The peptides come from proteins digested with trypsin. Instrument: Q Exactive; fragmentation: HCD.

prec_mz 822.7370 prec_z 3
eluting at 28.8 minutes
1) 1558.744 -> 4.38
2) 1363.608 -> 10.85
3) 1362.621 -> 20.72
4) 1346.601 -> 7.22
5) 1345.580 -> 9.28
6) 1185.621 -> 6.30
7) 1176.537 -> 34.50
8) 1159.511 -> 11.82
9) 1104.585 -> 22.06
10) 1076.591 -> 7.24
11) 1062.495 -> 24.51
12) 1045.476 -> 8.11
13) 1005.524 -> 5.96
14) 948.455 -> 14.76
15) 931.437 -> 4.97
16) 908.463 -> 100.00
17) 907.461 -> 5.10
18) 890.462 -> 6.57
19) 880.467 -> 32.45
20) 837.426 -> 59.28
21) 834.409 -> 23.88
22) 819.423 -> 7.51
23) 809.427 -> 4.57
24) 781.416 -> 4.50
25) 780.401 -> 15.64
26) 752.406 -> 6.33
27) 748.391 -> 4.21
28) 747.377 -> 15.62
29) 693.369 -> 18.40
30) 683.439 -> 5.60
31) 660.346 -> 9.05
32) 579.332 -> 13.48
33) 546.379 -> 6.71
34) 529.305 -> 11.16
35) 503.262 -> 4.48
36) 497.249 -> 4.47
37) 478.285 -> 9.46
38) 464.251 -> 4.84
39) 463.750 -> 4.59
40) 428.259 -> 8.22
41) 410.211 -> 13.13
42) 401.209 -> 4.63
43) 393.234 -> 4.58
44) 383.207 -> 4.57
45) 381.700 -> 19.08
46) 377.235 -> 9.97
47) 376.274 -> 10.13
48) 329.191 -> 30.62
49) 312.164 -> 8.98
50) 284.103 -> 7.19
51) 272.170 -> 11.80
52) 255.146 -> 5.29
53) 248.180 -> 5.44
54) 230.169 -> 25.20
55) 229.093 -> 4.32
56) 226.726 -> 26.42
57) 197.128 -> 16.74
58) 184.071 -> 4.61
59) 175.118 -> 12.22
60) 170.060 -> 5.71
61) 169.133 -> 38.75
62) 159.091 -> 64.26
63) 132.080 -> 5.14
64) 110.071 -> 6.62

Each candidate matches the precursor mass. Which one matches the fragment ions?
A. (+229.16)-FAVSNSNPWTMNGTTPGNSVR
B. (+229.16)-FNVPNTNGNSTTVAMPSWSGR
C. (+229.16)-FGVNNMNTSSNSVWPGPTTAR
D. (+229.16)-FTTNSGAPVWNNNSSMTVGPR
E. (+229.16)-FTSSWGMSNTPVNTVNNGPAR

Answer: D
Counting the matched b and y ions gives 4 for A, 3 for B, 4 for C, 23 for D and 4 for E.

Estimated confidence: 99%
Matched peaks:
mz,ion
159.09,immonium W
169.13,internal PV-CO
175.12,y1
197.13,internal PV
229.09,internal NN
230.17,cleaved tag
255.15,y2-NH3
272.17,y2
312.16,y3-NH3
329.19,y3
377.24,b1
383.21,internal PVW
428.26,y4
478.29,b2
497.25,internal PVWN
529.31,y5
579.33,b3
660.35,y6
693.37,b4
747.38,y7
748.39,y7 M+1
752.41,a5
780.40,b5
781.42,b5 M+1
809.43,a6
819.42,b6-H2O
834.41,y8
837.43,b6
880.47,a7
890.46,b7-H2O
908.46,b7
948.46,y9
1005.52,b8
1045.48,y20^2+
1062.50,y10
1076.59,a9
1104.59,b9
1159.51,y11-NH3
1176.54,y11
1345.58,y12-NH3
1346.60,y12-NH3 M+1
1362.62,y12
1363.61,y12 M+1
1558.74,y14